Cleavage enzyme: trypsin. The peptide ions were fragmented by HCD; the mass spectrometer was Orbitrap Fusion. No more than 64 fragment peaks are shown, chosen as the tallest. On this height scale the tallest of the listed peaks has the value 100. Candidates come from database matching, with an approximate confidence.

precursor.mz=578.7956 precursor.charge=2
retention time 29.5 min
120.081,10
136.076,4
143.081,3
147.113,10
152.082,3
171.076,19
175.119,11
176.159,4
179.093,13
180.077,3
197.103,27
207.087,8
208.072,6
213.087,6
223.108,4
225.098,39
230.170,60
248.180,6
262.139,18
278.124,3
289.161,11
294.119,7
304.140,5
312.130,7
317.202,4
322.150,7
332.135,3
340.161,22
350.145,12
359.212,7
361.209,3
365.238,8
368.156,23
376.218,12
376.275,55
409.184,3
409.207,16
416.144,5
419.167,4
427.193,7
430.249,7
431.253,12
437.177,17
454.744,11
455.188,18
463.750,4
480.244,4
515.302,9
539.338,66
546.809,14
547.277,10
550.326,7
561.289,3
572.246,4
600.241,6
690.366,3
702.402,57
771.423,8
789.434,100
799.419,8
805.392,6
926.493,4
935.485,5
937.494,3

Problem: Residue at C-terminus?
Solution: K, that is, lysine.

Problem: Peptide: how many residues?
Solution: Peptide length = 7 residues.

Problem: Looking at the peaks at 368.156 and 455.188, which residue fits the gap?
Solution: The observed gap, 87.032, agrees with the residue mass of serine (S), 87.032.

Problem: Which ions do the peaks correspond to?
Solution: 376.275 is y1 +K[TMT6plex], 539.338 is y2 +Y, 702.402 is y3 +Y, 789.434 is y4 +S, 926.493 is y5 +H, 463.750 is y5^2, 368.156 is b3 +[Acetyl]-TSH, 455.188 is b4 +S, 771.423 is y4-H2O, 454.744 is y5-H2O^2, 213.087 is b2-H2O, 350.145 is b3-H2O, 437.177 is b4-H2O, 600.241 is b5-H2O, 340.161 is a3, 427.193 is a4, 197.103 is int(SH-CO), 207.087 is int(SH-H2O), 225.098 is int(SH), 294.119 is int(SHS-H2O), 312.130 is int(SHS), 136.076 is imm. Y, 230.170 is cleaved tag

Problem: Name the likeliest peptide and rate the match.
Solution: [Acetyl]-TSHSYYK[TMT6plex]
Match confidence: confident
Competing matches: none